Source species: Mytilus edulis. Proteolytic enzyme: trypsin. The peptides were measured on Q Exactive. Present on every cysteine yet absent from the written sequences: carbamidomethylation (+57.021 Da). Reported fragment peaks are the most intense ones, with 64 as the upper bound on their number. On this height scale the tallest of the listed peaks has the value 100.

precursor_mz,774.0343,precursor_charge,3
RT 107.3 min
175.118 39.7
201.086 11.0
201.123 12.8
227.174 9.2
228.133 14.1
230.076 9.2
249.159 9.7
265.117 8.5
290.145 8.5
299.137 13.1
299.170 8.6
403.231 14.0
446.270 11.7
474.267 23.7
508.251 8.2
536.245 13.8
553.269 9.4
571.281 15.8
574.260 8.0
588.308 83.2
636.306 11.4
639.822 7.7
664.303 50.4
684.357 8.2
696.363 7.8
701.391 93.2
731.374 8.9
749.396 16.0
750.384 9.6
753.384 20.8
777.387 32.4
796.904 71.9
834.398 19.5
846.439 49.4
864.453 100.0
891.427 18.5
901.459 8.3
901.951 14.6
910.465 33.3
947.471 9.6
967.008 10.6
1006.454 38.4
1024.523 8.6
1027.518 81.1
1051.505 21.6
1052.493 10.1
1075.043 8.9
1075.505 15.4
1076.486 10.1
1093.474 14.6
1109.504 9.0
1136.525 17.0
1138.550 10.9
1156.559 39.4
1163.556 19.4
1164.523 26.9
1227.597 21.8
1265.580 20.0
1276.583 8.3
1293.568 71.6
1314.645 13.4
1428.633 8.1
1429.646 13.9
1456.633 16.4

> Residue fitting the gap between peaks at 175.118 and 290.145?
A gap of 115.027 fits aspartate (D), residue mass 115.027.

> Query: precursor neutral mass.
Neutral mass = 3 × (m/z − 1.00728) = 2319.081 Da.

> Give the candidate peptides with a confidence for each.
1) SREYQLNDSAEYYLNALDR (high, 99%)

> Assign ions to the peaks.
- y1, 175.118
- int. AE, 201.086
- int. LN, 228.133
- int. ND, 230.076
- y2, 290.145
- int. LNA, 299.170
- y3, 403.231
- y4, 474.267
- a4, 508.251
- b4, 536.245
- y5-NH3, 571.281
- y5, 588.308
- a5, 636.306
- b5, 664.303
- y6, 701.391
- a6, 749.396
- b6, 777.387
- y7-H2O, 846.439
- y7, 864.453
- b7, 891.427
- b8, 1006.454
- y8, 1027.518
- a10, 1136.525
- y9-H2O, 1138.550
- y9, 1156.559
- b10, 1164.523
- y10, 1227.597
- a11, 1265.580
- b11, 1293.568
- a12, 1428.633
- y12, 1429.646
- b12, 1456.633